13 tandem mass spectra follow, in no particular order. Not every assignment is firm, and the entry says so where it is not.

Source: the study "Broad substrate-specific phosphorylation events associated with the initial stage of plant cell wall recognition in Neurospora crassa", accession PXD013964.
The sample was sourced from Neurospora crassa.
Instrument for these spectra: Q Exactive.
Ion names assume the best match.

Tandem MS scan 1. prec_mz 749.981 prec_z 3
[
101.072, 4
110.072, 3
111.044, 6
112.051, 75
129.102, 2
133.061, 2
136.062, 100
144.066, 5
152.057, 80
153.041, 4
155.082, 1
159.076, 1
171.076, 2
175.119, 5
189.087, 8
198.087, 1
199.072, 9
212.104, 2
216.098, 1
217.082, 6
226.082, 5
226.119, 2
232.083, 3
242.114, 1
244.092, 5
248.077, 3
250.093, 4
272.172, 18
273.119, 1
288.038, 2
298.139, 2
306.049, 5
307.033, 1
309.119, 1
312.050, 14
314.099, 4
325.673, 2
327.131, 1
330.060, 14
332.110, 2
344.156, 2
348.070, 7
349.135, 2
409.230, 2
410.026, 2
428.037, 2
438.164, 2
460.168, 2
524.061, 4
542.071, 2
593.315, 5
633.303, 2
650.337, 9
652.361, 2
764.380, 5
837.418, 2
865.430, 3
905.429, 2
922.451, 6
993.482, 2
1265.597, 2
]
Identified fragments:
175.119 → y1 +R
272.172 → y2 +P
409.230 → y3 +H
593.315 → y5 +PS
650.337 → y6 +G
325.673 → y6++
764.380 → y7 +N
865.430 → y8 +T
922.451 → y9 +G
993.482 → y10 +A
1265.597 → y13 +GTN
633.303 → y13++
217.082 → b2 +DT
332.110 → b3 +D
460.168 → b4 +Q
905.429 → y9-NH3
199.072 → b2-H2O
314.099 → b3-H2O
189.087 → a2
242.114 → int. GPS
273.119 → int. GTN
344.156 → int. GTNA
101.072 → imm Q
110.072 → imm H
Rank 1: DTDQQS(ph)EVGTNAGTNGPSHPR (0.95)
Order not fixed by the main ion series: D1-T2, Q5-V8, G9-N11, P17-S18

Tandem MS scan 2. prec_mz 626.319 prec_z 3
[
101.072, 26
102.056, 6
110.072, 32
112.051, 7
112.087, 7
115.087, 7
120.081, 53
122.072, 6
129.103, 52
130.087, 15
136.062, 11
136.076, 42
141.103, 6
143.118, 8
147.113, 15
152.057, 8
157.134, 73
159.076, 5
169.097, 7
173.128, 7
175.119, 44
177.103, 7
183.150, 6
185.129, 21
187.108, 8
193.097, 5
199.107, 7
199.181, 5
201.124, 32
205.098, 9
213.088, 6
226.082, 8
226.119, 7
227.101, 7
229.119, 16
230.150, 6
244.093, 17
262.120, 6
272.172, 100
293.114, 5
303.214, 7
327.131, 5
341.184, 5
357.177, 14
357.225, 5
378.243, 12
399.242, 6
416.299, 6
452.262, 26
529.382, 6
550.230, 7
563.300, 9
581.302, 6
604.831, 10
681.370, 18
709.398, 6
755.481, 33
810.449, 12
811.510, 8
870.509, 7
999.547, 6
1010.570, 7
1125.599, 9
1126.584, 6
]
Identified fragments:
175.119 → y1 +R
272.172 → y2 +P
185.129 → b2 +AL
452.262 → y4-H3PO4
581.302 → y5-H3PO4
709.398 → y6-H3PO4
810.449 → y7-H3PO4
1010.570 → y9-H3PO4
1125.599 → y10-H3PO4
563.300 → y10-H3PO4++
157.134 → a2
357.177 → int. LQD
101.072 → imm Q
102.056 → imm E
112.087 → imm R-NH3
1126.584 → y10-H3PO4 isotope
Rank 1: ALQDIIDSLTKEPT(ph)PR (0.99)
Order not fixed by the main ion series: A1-L2, Q3-T14

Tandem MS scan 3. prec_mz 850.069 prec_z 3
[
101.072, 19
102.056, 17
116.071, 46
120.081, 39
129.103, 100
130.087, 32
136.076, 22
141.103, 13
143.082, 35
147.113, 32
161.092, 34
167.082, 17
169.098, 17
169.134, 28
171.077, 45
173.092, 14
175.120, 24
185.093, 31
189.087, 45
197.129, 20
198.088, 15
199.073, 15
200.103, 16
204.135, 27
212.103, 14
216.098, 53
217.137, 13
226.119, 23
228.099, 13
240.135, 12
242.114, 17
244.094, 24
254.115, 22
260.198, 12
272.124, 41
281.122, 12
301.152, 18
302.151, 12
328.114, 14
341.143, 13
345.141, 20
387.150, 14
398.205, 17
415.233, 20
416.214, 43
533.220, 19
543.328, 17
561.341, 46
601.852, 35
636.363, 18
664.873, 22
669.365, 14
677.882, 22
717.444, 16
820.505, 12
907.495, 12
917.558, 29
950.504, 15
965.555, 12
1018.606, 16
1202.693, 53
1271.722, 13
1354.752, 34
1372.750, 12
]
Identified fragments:
147.113 → y1 +K
260.198 → y2 +L
204.135 → y3++ +F
561.341 → y5 +PG
717.444 → y6 +R
917.558 → y8 +SL
1018.606 → y9 +T
1202.693 → y11 +PS
601.852 → y11++
189.087 → b2 +ST
533.220 → b5 +TNE
129.103 → y1-H2O
130.087 → y1-NH3
1271.722 → y12-H3PO4
636.363 → y12-H3PO4++
1372.750 → y13-H3PO4
171.077 → b2-H2O
272.124 → b3-H2O
387.150 → b4-NH3
161.092 → a2
301.152 → int. TAQ
302.151 → int. PGF
345.141 → int. TNE
415.233 → int. PGFL
101.072 → imm Q
102.056 → imm E
120.081 → imm F
Rank 1: STTNESGTTAQTS(ph)PSTSLRPGFLK (0.98)
Order not fixed by the main ion series: S1-T2, T3-E5, S6-S13, P14-S15, S17-L18, P20-G21

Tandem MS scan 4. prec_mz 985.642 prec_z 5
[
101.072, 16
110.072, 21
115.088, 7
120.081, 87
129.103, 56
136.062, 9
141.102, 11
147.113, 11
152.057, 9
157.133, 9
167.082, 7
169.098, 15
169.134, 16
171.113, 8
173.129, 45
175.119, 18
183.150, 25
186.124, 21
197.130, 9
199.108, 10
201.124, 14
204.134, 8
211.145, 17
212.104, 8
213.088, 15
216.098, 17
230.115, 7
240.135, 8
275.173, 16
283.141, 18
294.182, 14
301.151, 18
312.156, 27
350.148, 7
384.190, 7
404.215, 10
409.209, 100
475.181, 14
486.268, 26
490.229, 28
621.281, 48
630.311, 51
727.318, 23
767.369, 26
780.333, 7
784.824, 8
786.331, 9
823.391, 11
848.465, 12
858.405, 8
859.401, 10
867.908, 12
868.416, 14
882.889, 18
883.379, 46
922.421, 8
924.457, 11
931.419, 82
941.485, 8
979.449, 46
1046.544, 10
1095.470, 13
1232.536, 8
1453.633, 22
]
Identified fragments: none made
Rank 1: no reliable match

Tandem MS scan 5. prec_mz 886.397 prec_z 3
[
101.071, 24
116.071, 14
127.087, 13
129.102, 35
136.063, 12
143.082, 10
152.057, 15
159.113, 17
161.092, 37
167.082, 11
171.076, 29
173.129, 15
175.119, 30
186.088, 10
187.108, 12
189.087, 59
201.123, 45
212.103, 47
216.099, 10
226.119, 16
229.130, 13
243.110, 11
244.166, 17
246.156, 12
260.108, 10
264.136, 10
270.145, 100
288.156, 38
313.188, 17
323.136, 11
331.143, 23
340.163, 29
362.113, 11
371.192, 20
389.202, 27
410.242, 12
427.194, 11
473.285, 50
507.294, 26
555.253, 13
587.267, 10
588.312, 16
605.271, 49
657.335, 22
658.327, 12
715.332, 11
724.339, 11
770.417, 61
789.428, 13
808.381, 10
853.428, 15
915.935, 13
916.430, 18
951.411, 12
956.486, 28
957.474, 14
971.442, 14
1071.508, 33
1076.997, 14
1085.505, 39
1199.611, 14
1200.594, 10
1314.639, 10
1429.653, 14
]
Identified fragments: none made
Rank 1: no peptide assigned

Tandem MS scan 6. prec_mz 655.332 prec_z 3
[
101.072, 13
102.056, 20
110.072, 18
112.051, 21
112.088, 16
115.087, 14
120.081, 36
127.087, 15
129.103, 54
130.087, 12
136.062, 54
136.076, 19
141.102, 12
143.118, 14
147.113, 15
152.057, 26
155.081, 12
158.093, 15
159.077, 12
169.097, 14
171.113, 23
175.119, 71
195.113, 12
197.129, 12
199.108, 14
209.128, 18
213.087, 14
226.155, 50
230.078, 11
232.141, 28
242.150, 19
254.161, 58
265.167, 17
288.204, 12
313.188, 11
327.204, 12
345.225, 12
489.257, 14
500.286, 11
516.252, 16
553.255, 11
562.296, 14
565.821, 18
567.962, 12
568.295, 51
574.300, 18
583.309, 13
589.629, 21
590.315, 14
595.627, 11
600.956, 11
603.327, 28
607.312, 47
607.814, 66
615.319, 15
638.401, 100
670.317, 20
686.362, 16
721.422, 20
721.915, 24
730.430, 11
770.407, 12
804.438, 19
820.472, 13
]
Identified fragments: none made
Rank 1: no peptide assigned

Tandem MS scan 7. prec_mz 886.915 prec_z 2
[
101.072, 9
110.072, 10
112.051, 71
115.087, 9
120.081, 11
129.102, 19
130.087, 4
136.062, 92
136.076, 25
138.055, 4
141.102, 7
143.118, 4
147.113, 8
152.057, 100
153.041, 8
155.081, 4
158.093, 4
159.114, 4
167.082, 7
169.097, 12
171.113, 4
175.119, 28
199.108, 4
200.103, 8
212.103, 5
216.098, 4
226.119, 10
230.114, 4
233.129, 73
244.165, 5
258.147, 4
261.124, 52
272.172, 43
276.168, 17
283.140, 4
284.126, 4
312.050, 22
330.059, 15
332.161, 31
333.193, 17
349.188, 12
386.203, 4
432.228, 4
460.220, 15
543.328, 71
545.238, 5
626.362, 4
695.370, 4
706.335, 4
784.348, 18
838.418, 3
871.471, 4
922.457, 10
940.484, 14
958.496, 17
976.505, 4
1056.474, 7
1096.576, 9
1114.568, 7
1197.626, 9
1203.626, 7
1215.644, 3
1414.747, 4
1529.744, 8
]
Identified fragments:
175.119 → y1 +R
276.168 → y2 +T
333.193 → y3 +G
543.328 → y5 +PI
1056.474 → y10
261.124 → b2 +PY
332.161 → b3 +A
460.220 → b4 +Q
158.093 → y1-NH3
626.362 → y6-H3PO4
706.335 → y6-H2O
871.471 → y9-H3PO4
958.496 → y10-H3PO4
1215.644 → y13-H3PO4
233.129 → a2
432.228 → a4
258.147 → int. TGV
386.203 → int. QTGV
101.072 → imm Q
136.076 → imm Y
Rank 1: PYAQTGVSGTST(ph)PIGTR (0.65) or PYAQTGVS(ph)GTSTPIGTR (0.15) or PYAQTGVSGTS(ph)TPIGTR (0.10) or PYAQTGVSGT(ph)STPIGTR (0.05)

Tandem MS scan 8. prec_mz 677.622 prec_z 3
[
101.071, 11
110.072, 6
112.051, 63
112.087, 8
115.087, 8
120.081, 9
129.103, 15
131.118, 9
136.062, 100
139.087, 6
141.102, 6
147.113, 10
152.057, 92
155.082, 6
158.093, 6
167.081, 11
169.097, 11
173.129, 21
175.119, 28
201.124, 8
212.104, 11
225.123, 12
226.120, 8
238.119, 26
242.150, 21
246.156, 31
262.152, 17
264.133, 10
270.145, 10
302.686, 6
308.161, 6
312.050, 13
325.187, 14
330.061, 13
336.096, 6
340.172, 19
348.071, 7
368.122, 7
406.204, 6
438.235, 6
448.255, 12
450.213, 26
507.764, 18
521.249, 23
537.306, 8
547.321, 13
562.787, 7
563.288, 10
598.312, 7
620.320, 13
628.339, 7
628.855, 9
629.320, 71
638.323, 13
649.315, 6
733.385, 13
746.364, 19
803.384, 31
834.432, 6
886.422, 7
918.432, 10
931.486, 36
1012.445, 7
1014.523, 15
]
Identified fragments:
175.119 → y1 +R
262.152 → y2 +S
450.213 → y4 +GM
521.249 → y5 +A
649.315 → y6 +Q
746.364 → y7 +P
803.384 → y8 +G
201.124 → b2 +SI
368.122 → b3 +S(ph)
158.093 → y1-NH3
886.422 → y9-CH4SO
270.145 → b3-H3PO4
438.235 → b5-H3PO4
537.306 → b6-H3PO4
173.129 → a2
325.187 → int. PAVG
336.096 → int. S(ph)PA
101.071 → imm Q
112.087 → imm R-NH3
Rank 1: SIS(ph)PAVGM(ox)GGQM(ox)GPQAGMSR (0.90) or S(ph)ISPAVGM(ox)GGQM(ox)GPQAGMSR (0.10)
Order not fixed by the main ion series: S1-I2, P4-M12, G17-M18

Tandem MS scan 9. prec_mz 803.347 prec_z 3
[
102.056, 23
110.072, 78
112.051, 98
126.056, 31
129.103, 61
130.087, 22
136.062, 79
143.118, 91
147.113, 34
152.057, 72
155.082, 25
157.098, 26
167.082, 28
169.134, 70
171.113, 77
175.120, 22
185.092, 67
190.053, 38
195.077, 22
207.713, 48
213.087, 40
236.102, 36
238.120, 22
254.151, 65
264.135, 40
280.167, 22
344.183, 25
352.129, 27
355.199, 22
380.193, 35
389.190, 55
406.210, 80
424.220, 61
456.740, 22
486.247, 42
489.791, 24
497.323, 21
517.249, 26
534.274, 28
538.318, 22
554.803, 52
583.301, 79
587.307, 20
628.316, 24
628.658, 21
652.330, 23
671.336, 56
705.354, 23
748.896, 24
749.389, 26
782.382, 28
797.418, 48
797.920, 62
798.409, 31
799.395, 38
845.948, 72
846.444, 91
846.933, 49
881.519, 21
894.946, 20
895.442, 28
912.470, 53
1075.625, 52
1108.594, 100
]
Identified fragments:
147.113 → y1 +K
406.210 → y3 +QM
534.274 → y4 +Q
671.336 → y5 +H
799.395 → y6 +Q
912.470 → y7 +L
456.740 → y7++
1108.594 → y9 +PV
554.803 → y9++
894.946 → y15++
171.113 → b2 +VA
352.129 → b3 +T(ph)
129.103 → y1-H2O
130.087 → y1-NH3
389.190 → y3-NH3
517.249 → y4-NH3
895.442 → y7-NH3
748.896 → y13-H3PO4++
797.418 → y14-H3PO4++
845.948 → y15-H3PO4++
254.151 → b3-H3PO4
355.199 → b4-H3PO4
143.118 → a2
110.072 → imm H
749.389 → y13-H3PO4++ isotope
797.920 → y14-H3PO4++ isotope
798.409 → y14-H3PO4++ 2nd isotope
846.444 → y15-H3PO4++ isotope
846.933 → y15-H3PO4++ 2nd isotope
Rank 1: VAT(ph)TS(ph)PPPHAT(ph)PVLQHQQMK (0.85) or VATT(ph)S(ph)PPPHAT(ph)PVLQHQQMK (0.15)
Order not fixed by the main ion series: V1-A2, T4-S5, P6-T11, P12-V13, Q18-M19

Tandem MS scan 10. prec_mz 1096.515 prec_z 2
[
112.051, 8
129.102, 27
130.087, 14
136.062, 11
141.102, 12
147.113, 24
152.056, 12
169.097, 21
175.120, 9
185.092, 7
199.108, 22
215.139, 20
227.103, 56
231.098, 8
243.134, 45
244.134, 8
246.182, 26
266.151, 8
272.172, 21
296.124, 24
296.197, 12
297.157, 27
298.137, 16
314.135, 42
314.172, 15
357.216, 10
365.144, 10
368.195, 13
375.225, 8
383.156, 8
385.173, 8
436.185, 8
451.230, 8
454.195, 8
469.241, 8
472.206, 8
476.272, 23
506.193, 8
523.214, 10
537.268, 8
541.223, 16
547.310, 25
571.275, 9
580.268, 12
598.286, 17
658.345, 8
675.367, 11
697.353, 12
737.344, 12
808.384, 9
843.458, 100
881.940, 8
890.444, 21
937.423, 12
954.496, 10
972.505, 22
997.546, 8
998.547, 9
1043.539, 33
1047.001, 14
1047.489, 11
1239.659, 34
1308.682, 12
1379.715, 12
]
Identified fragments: none made
Rank 1: unidentified

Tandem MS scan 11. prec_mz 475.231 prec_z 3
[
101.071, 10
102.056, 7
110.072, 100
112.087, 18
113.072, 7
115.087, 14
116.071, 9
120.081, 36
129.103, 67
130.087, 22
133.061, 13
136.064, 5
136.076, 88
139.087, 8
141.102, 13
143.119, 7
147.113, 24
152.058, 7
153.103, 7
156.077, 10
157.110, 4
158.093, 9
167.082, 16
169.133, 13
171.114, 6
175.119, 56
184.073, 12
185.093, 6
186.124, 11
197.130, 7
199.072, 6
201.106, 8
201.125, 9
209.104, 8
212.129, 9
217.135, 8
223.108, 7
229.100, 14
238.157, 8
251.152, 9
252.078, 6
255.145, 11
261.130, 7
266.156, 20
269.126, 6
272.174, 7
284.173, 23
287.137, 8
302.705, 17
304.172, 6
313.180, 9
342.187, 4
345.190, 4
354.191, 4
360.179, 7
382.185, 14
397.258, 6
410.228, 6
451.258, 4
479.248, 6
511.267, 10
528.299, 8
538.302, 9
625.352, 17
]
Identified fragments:
147.113 → y1 +K
284.173 → y2 +H
397.258 → y3 +I
528.299 → y4 +M
625.352 → y5 +P
313.180 → y5++
186.124 → b2 +GK
129.103 → y1-H2O
130.087 → y1-NH3
511.267 → y4-NH3
479.248 → y8-NH3++
255.145 → b3-H3PO4
538.302 → b6-H3PO4
342.187 → int. PMI
110.072 → imm H
136.076 → imm Y
Rank 1: GKS(ph)PVSYPMIHK (0.90) or GKSPVS(ph)YPMIHK (0.10)
Order not fixed by the main ion series: G1-K2, S3-Y7

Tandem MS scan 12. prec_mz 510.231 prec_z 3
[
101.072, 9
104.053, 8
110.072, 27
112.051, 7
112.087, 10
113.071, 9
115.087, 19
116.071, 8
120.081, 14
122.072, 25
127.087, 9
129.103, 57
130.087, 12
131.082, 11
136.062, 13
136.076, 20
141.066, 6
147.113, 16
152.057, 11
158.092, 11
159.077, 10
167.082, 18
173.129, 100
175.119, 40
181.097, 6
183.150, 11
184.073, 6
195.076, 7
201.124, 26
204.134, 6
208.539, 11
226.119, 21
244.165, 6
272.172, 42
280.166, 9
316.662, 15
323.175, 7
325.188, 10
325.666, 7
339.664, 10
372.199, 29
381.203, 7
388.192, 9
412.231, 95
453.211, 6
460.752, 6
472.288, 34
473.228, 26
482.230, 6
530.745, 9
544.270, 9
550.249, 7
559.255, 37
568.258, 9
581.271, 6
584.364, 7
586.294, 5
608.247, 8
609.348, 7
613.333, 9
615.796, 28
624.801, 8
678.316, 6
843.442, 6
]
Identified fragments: none made
Rank 1: unknown

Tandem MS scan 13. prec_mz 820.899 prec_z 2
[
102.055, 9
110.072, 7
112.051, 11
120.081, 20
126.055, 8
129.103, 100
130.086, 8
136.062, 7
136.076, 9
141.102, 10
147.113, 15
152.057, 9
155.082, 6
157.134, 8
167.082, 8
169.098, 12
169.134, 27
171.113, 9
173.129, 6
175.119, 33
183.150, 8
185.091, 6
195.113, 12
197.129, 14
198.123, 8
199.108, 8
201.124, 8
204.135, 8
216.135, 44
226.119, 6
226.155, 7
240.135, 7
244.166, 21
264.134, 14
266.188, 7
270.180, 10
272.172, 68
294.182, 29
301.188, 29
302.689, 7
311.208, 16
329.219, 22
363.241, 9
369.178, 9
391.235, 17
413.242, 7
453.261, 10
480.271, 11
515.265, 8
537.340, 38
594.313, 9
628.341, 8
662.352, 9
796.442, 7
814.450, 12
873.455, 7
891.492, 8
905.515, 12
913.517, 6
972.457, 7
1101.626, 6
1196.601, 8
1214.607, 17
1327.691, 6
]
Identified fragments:
175.119 → y1 +R
272.172 → y2 +P
216.135 → b2 +SK
329.219 → b3 +I
628.341 → y6-H3PO4
814.450 → y8-H3PO4
913.517 → y9-H3PO4
1214.607 → y12-H3PO4
1327.691 → y13-H3PO4
198.123 → b2-H2O
199.108 → b2-NH3
311.208 → b3-H2O
102.055 → imm E
Rank 1: SKIGEDVSVISSS(ph)PR (0.80) or SKIGEDVSVIS(ph)SSPR (0.10) or SKIGEDVSVISS(ph)SPR (0.10)